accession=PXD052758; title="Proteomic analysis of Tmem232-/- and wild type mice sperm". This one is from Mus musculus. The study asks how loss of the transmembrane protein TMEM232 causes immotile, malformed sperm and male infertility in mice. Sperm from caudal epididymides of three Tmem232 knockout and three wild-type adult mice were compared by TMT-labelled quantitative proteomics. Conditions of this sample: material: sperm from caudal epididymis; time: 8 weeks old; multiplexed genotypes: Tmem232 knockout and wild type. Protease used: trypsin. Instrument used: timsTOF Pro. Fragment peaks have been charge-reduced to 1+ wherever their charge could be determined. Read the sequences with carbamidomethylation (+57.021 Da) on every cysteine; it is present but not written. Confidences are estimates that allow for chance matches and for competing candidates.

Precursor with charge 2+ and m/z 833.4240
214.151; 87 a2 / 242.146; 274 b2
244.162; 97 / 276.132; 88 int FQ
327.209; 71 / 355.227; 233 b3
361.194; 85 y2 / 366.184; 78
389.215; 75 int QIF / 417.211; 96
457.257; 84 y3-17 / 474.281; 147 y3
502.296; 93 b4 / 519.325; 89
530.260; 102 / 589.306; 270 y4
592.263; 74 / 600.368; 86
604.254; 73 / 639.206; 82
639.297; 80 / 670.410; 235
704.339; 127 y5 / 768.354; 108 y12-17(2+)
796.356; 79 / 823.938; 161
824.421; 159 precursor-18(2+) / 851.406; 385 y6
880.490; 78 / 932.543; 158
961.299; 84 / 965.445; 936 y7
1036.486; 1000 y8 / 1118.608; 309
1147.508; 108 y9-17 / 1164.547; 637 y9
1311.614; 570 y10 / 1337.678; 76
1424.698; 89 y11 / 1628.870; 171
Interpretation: LQIFQANFDDLWR
Conf.: 0.99
Modified residues: none
Formula: C78H112N20O21
Backbone bonds with an ion: 10 of 12
Order not fixed by the main ion series: L1-Q2, W12-R13